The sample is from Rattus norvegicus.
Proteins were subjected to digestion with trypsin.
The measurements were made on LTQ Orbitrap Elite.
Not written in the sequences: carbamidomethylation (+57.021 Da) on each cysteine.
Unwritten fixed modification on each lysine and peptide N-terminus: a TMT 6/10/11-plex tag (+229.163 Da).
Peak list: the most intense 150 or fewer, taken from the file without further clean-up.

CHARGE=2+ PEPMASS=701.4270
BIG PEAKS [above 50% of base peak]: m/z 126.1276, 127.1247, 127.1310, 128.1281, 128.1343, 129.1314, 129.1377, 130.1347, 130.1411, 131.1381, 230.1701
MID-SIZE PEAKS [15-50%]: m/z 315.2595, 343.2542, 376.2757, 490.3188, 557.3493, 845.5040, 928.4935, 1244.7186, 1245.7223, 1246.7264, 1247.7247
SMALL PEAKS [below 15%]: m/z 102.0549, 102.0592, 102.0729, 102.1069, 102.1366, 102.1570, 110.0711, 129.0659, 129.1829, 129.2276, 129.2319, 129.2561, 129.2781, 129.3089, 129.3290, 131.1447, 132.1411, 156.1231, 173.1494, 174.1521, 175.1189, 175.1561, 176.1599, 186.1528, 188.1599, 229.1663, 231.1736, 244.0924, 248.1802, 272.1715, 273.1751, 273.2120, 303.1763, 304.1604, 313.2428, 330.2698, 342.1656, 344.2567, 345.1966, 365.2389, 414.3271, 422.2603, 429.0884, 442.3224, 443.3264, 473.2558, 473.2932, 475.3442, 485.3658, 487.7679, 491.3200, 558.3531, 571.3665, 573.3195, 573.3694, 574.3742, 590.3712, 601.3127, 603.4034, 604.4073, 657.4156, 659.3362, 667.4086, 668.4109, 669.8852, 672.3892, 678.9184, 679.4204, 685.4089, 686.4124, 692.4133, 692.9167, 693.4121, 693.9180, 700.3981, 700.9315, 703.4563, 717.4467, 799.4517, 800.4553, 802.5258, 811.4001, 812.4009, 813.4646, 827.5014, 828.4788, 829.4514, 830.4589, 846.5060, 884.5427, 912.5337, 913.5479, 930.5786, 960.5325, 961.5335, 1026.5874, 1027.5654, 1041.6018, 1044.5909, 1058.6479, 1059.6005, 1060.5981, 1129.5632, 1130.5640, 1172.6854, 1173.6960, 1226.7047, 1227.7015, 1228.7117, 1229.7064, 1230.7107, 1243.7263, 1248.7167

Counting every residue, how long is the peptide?
It has 8 residues.

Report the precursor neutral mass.
Computed: 1400.839 Da. Method: (m/z − 1.00728) × 2.

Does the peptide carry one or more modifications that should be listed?
Modifications to report: none.

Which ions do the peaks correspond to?
376.2757 -> y1+ +K | 490.3188 -> y2+ +N | 603.4034 -> y3+ +L | 717.4467 -> y4+ +N | 845.5040 -> y5+ +Q | 960.5325 -> y6+ +D | 1059.6005 -> y7+ +V | 343.2542 -> b1+ +L | 442.3224 -> b2+ +V | 557.3493 -> b3+ +D | 685.4089 -> b4+ +Q | 799.4517 -> b5+ +N | 912.5337 -> b6+ +L | 1026.5874 -> b7+ +N | 473.2932 -> y2-NH3+ | 828.4788 -> y5-NH3+ | 315.2595 -> a1+ | 414.3271 -> a2+ | 657.4156 -> a4+ | 884.5427 -> a6+ | 692.9167 -> parent-NH3++ | 230.1701 -> tag ion | 126.1276 -> reporter ion | 127.1247 -> reporter ion | 127.1310 -> reporter ion | 128.1281 -> reporter ion | 128.1343 -> reporter ion | 129.1314 -> reporter ion | 129.1377 -> reporter ion | 130.1347 -> reporter ion | 130.1411 -> reporter ion | 131.1381 -> reporter ion | 131.1447 -> reporter ion | 132.1411 -> reporter ion isotope | 231.1736 -> tag ion isotope | 344.2567 -> b1+ isotope | 443.3264 -> b2+ isotope | 491.3200 -> y2+ isotope | 558.3531 -> b3+ isotope | 604.4073 -> y3+ isotope | 686.4124 -> b4+ isotope | 693.4121 -> parent-NH3++ isotope | 693.9180 -> parent-NH3++ 2nd isotope | 800.4553 -> b5+ isotope | 846.5060 -> y5+ isotope | 961.5335 -> y6+ isotope | 1060.5981 -> y7+ isotope

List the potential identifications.
- LVDQNLNK (almost certain, 99%)

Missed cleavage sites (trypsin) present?
Zero.

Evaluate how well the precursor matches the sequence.
Expected m/z 701.4269; deviation +0.1 ppm.

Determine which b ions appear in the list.
b1, b2, b3, b4, b5, b6 and b7.